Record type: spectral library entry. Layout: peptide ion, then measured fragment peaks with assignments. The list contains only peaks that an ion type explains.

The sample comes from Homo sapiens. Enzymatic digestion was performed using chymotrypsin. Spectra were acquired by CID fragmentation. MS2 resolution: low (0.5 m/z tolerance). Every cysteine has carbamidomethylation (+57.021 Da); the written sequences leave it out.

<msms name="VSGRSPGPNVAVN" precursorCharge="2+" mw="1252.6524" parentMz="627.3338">
<moz>232.21 303.23 400.27 476.31 487.27 488.32 511.94 534.44 552.54 561.50 577.98 618.59 641.35 767.40 768.48 852.46 854.41 951.50 952.48 1022.61 1023.57 1121.64</moz>
<I>3 3 2 5 13 2 38 4 19 100 3 23 3 15 3 4 3 18 4 12 3 2</I>
<annotation>"y2" "y3" "b4" "b10 2+" "b5" "b5 13C" "b11 2+" "y11 2+" "b12-H2O 2+" "b12 2+" "y12 2+" "p-H2O 2+" "b7" "y8" "y8 13C" "b9" "y9" "b10" "b10 13C" "b11" "b11 13C" "b12"</annotation>
</msms>
Reliability: almost certain, 99%